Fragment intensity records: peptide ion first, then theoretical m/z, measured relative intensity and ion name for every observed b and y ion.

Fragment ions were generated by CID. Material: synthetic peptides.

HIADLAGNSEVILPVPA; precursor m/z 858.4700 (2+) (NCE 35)
383.229 26 y(4)
496.313 24 y(5)
550.298 2 b(5)
554.275 3 b(11)^2+
609.397 4 y(6)
610.817 9 b(12)^2+
621.336 3 b(6)
667.359 18 b(13)^2+
708.465 15 y(7)
715.886 22 b(14)^2+
765.420 90 b(15)^2+
792.400 5 b(8)
813.946 9 b(16)^2+
879.432 2 b(9)
924.540 2 y(9)
1008.474 6 b(10)
1038.583 1 y(10)
1095.604 2 y(11)
1107.543 16 b(11)
1166.642 2 y(12)
1220.627 50 b(12)
1333.711 100 b(13)
1529.832 66 b(15)

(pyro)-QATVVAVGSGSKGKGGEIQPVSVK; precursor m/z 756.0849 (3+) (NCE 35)
284.124 2 b(3)
333.213 2 y(3)
383.193 22 b(4)
482.261 24 b(5)
529.334 9 y(5)
553.298 24 b(6)
571.332 2 y(11)^2+
599.843 2 y(12)^2+
652.366 5 b(7)
655.857 1 b(15)^2+
657.393 2 y(6)
663.891 2 y(13)^2+
707.407 2 y(14)^2+
709.388 2 b(8)
735.917 8 y(15)^2+
770.477 5 y(7)
779.433 10 y(16)^2+
807.944 91 y(17)^2+
857.478 48 y(18)^2+
869.460 3 b(19)^2+
892.997 100 y(19)^2+
899.520 1 y(8)
942.531 47 y(20)^2+
956.541 2 y(9)
992.065 2 y(21)^2+
1013.563 11 y(10)
1060.571 1 b(23)^2+
1198.679 3 y(12)
1253.685 1 b(14)

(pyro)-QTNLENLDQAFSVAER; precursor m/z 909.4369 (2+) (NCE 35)
304.162 11 y(2)
327.130 6 b(3)
375.199 60 y(3)
440.214 22 b(4)
454.235 3 y(8)^2+
474.267 45 y(4)
561.299 95 y(5)
568.291 4 y(10)^2+
569.257 20 b(5)
625.312 2 y(11)^2+
683.299 22 b(6)
689.833 3 y(12)^2+
708.367 47 y(6)
746.376 16 y(13)^2+
779.405 40 y(7)
796.384 100 b(7)
803.397 11 y(14)^2+
853.921 5 y(15)^2+
911.411 1 b(8)
1022.490 79 y(9)
1039.469 16 b(9)
1110.506 70 b(10)
1135.574 19 y(10)
1249.617 40 y(11)
1257.575 76 b(11)
1344.607 23 b(12)
1378.660 15 y(12)
1443.675 8 b(13)
1514.712 16 b(14)
1643.755 10 b(15)

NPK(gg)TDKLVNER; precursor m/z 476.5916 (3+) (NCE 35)
379.730 1 y(6)^2+
399.709 9 b(6)^2+
418.204 10 y(3)
437.243 100 y(7)^2+
454.241 6 b(3)
456.251 6 b(7)^2+
487.767 4 y(8)^2+
505.785 4 b(8)^2+
517.273 7 y(4)
608.836 9 y(9)^2+
627.328 1 b(10)^2+
630.357 3 y(5)
657.362 7 y(10)^2+

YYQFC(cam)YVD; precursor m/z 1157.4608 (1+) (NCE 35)
455.193 2 b(3)
556.207 3 y(4)
602.261 4 b(4)
703.276 5 y(5)
762.292 14 b(5)
831.334 6 y(6)
925.355 36 b(6)
1024.423 100 b(7)

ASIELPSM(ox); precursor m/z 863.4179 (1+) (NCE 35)
253.085 3 y(2)
350.138 100 y(3)
401.203 2 b(4)
463.222 15 y(4)
514.287 7 b(5)
592.265 3 y(5)
611.340 3 b(6)
698.372 14 b(7)
705.349 3 y(6)

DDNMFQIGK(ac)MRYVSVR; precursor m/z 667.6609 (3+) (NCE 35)
231.061 2 b(2)
345.104 14 b(3)
361.219 3 y(3)
390.230 6 y(6)^2+
455.750 16 y(7)^2+
460.288 4 y(4)
476.145 24 b(4)
540.803 21 y(8)^2+
546.245 2 b(9)^2+
569.313 100 y(9)^2+
611.765 5 b(10)^2+
623.351 20 y(5)
625.856 50 y(10)^2+
689.816 58 b(11)^2+
751.272 8 b(6)
763.419 89 y(12)^2+
771.347 4 b(12)^2+
779.452 1 y(6)
820.882 4 b(13)^2+
828.939 38 y(13)^2+
864.356 14 b(7)
885.961 23 y(14)^2+
913.932 2 b(15)^2+
921.377 5 b(8)
943.474 1 y(15)^2+
1091.483 4 b(9)

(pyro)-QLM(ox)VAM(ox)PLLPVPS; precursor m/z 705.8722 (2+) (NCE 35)
203.103 22 y(2)
372.159 9 b(3)
399.224 33 y(4)
471.227 13 b(4)
512.308 14 y(5)
542.264 26 b(5)
625.392 2 y(6)
689.300 100 b(6)
722.445 74 y(7)
869.480 15 y(8)
899.437 12 b(8)
940.517 6 y(9)
1012.521 36 b(9)
1039.586 3 y(10)
1208.642 13 b(11)

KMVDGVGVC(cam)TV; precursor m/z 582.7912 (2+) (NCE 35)
219.134 13 y(2)
260.143 2 b(2)
359.211 18 b(3)
379.165 54 y(3)
393.713 3 b(8)^2+
473.728 12 b(9)^2+
474.238 24 b(4)
478.233 11 y(4)
524.252 65 b(10)^2+
531.260 4 b(5)
535.254 57 y(5)
630.328 100 b(6)
634.323 2 y(6)
687.349 6 b(7)
691.344 9 y(7)
786.418 77 b(8)
806.371 25 y(8)
905.440 4 y(9)
946.448 32 b(9)
1047.496 6 b(10)

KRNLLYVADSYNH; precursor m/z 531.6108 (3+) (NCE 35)
156.077 8 y(1)
200.127 1 b(3)^2+
270.120 4 y(2)
285.203 3 b(2)
313.211 13 b(5)^2+
353.643 2 y(6)^2+
394.742 34 b(6)^2+
399.246 4 b(3)
403.177 10 y(7)^2+
433.183 8 y(3)
444.277 86 b(7)^2+
479.795 48 b(8)^2+
484.709 13 y(8)^2+
512.330 11 b(4)
520.215 57 y(4)
537.309 7 b(9)^2+
580.825 8 b(10)^2+
597.793 3 y(10)^2+
625.414 28 b(5)
635.242 63 y(5)
654.815 11 y(11)^2+
662.356 7 b(11)^2+
706.279 100 y(6)
719.378 55 b(12)^2+
732.865 22 y(12)^2+
788.478 24 b(6)
805.348 26 y(7)
887.546 7 b(7)
968.411 10 y(8)

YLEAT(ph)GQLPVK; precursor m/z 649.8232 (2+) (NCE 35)
246.181 5 y(2)
277.155 43 b(2)
292.692 3 y(5)^2+
321.203 1 y(6)^2+
343.234 90 y(3)
406.197 25 b(3)
411.710 6 y(7)^2+
447.228 17 y(8)^2+
456.318 68 y(4)
477.234 20 b(4)
511.750 29 y(9)^2+
568.292 21 y(10)^2+
584.377 15 y(5)
641.398 100 y(6)
658.248 2 b(5)
715.270 6 b(6)
822.412 31 y(7)
843.328 24 b(7)
893.449 66 y(8)
956.412 36 b(8)
1022.492 47 y(9)
1053.465 4 b(9)
1135.576 8 y(10)
1152.534 20 b(10)

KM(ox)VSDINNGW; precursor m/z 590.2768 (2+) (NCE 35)
205.097 34 y(1)
262.119 34 y(2)
276.138 9 b(2)
375.206 42 b(3)
376.162 23 y(3)
402.700 1 b(7)^2+
459.721 6 b(8)^2+
462.238 20 b(4)
488.232 34 b(9)^2+
490.204 78 y(4)
577.265 23 b(5)
603.289 11 y(5)
690.349 100 b(6)
718.315 11 y(6)
804.392 47 b(7)
805.348 40 y(7)
904.416 9 y(8)
918.435 59 b(8)
975.456 81 b(9)
1051.451 2 y(9)

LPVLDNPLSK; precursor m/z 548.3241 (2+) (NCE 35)
211.144 7 b(2)
234.145 3 y(2)
310.213 10 b(3)
423.297 4 b(4)
443.256 3 y(8)^2+
444.282 4 y(4)
491.782 100 y(9)^2+
538.324 7 b(5)
558.325 7 y(5)
652.366 2 b(6)
673.352 24 y(6)
786.436 30 y(7)
862.503 2 b(8)
885.504 24 y(8)
982.557 4 y(9)

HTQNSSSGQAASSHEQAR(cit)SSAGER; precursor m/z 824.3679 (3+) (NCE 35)
239.114 6 b(2)
304.162 2 y(2)
361.183 14 y(3)
367.172 3 b(3)
432.220 7 y(4)
481.215 8 b(4)
481.736 3 y(9)^2+
499.718 6 b(10)^2+
519.252 17 y(5)
535.237 4 b(11)^2+
546.257 1 y(10)^2+
568.247 3 b(5)
606.284 100 y(6)
614.787 18 y(11)^2+
655.279 5 b(6)
658.303 9 y(12)^2+
690.798 8 b(14)^2+
701.819 15 y(13)^2+
737.337 6 y(14)^2+
742.311 4 b(7)
755.319 43 b(15)^2+
763.369 20 y(7)
772.856 19 y(15)^2+
799.333 14 b(8)
834.406 17 y(8)
836.885 5 y(16)^2+
854.867 32 b(17)^2+
865.396 2 y(17)^2+
908.912 17 y(18)^2+
927.391 9 b(9)
933.410 9 b(18)^2+
952.428 13 y(19)^2+
962.465 23 y(9)
976.926 5 b(19)^2+
995.944 25 y(20)^2+
998.429 11 b(10)
1020.442 8 b(20)^2+
1052.966 16 y(21)^2+
1055.960 6 b(21)^2+
1069.466 14 b(11)
1091.508 29 y(10)
1116.995 54 y(22)^2+
1148.992 11 b(23)^2+
1156.498 9 b(12)
1167.519 34 y(23)^2+
1228.567 6 y(11)
1243.530 14 b(13)
1315.599 2 y(12)
1402.631 5 y(13)
1473.668 2 y(14)